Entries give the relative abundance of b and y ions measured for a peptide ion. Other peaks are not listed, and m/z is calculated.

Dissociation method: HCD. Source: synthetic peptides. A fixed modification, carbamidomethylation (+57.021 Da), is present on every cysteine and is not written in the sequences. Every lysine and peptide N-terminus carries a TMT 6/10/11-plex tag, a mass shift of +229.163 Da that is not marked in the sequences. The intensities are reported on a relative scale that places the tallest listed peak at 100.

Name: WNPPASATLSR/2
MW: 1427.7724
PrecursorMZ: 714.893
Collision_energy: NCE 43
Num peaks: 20
175.119 52 y1
262.151 12 y2
375.235 9 y3
401.725 2 y8++
416.250 67 b1
450.251 3 y9++
476.283 10 y4
530.292 100 b2
547.320 8 y5
627.345 10 b3
634.352 11 y6
705.389 9 y7
724.398 3 b4
795.435 7 b5
802.442 24 y8
882.467 32 b6
899.495 54 y9
953.504 5 b7
1013.537 17 y10
1054.552 2 b8

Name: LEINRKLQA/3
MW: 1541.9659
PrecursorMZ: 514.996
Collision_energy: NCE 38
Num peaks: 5
343.254 33 b1
472.297 100 b2
536.345 50 y7++
585.381 33 b3
600.867 33 y8++

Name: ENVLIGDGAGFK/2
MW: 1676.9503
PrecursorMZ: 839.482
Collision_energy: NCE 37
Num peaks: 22
359.213 44 b1
376.276 46 y1
473.256 80 b2
523.344 16 y2
572.324 94 b3
580.366 34 y3
651.403 9 y4
685.408 100 b4
708.424 90 y5
798.492 41 b5
823.451 13 y6
855.514 8 b6
880.473 67 y7
970.541 38 b7
993.557 30 y8
1027.562 7 b8
1098.599 7 b9
1106.641 20 y9
1155.621 6 b10
1205.709 5 y10
1302.689 4 b11
1319.752 6 y11

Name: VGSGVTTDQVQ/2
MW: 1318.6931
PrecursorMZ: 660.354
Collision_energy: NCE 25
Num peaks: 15
147.076 100 y1
246.145 59 y2
329.239 5 b1
374.203 4 y3
386.260 2 b2
489.230 4 y4
530.314 4 b4
590.278 2 y5
629.382 66 b5
691.326 4 y6
730.430 44 b6
831.477 26 b7
946.504 29 b8
1074.563 80 b9
1173.631 69 b10

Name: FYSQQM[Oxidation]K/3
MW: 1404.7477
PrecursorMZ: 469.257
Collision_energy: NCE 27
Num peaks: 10
262.159 6 y2++
326.189 23 y3++
376.276 48 y1
390.218 4 y4++
433.734 18 y5++
523.311 52 y2
540.302 100 b2
627.334 23 b3
651.370 45 y3
755.393 18 b4

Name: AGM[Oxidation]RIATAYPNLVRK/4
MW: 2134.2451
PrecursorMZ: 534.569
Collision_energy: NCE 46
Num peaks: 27
266.692 4 y2++
301.207 27 b1
316.226 7 y3++
319.213 4 y6+++
358.229 49 b2
372.768 9 y4++
376.276 100 y1
429.790 5 y5++
473.771 4 b7++
478.316 74 y6++
505.264 6 b3
509.289 21 b8++
532.377 6 y2
544.337 17 y12+++
559.848 41 y7++
590.821 18 b9++
593.348 2 y13+++
595.366 53 y8++
631.445 3 y3
645.890 44 y9++
681.409 52 y10++
696.369 7 b11++
737.951 17 y11++
880.496 16 b14++
955.625 22 y6
1118.688 6 y7
1189.725 3 y8